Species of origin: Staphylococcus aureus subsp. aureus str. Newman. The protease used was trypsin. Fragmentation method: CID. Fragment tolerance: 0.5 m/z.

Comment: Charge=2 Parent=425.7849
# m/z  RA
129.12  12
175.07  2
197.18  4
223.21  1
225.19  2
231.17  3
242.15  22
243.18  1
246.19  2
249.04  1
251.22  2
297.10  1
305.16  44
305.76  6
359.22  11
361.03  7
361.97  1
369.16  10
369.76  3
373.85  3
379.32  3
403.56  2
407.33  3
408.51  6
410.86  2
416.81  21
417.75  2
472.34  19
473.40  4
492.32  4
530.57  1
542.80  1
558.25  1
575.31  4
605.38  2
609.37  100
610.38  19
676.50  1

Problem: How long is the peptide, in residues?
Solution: Number of residues: 7.

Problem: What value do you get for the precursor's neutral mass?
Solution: 849.555 Da, the result of (m/z minus 1.00728) times 2.

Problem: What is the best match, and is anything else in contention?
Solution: IKHILAR (confidence 0.99)

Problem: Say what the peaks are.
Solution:
- y5, 609.37
- y5++, 305.16
- b2, 242.15
- p-H2O++, 416.81
- y4, 472.34
- y5 isotope, 610.38
- y3, 359.22
- y6++, 369.16
- b4, 492.32
- y4 isotope, 473.40
- b3, 379.32
- y1, 175.07
- b2-NH3, 225.19
- y2, 246.19
- b5, 605.38

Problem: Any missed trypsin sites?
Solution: Uncut after K2; total 1.

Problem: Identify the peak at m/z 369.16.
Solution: m/z 369.16, ion y6++, the last 6 residues (KHILAR), charge 2+.

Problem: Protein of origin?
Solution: Acetolactate synthase (ilvB, A0A0H3K9N7), residues 73 to 79.

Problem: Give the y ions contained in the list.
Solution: y1, y2, y3, y4, y5 and y6.